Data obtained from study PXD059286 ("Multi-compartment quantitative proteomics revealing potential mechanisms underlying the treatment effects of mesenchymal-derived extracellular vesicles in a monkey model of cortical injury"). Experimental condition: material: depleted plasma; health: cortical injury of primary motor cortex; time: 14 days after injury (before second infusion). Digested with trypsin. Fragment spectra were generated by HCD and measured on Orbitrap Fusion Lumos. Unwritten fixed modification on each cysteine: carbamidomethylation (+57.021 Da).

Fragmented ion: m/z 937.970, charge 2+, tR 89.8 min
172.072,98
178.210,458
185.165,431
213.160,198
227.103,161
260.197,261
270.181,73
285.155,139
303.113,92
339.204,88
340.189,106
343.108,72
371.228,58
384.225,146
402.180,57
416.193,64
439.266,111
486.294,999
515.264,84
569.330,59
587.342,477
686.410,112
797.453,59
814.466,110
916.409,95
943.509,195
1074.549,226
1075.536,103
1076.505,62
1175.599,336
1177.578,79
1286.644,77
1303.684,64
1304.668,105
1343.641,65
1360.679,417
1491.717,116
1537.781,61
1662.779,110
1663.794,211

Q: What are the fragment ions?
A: y2 +LK 260.197, y4 +PE 486.294, y5 +T 587.342, y6 +V 686.410, y7 +Q 814.466, y8 +E 943.509, y9 +M 1074.549, y10 +T 1175.599, y12 +GQ 1360.679, y13 +M 1491.717, y15 +GN 1662.779, b2 +VI 213.160, b3 +G 270.181, b4 +N 384.225, b5 +M 515.264, y3-18 371.228, y5-18 569.330, y12-17 1343.641, a2 185.165, internal GN 172.072, internal PE 227.103, internal IGN 285.155, internal GNM 303.113, internal PEL 340.189, internal IGNM 416.193, y15 13C 1663.794

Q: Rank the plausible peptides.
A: VIGNMGQTMEQVTPELK, almost certain, 99%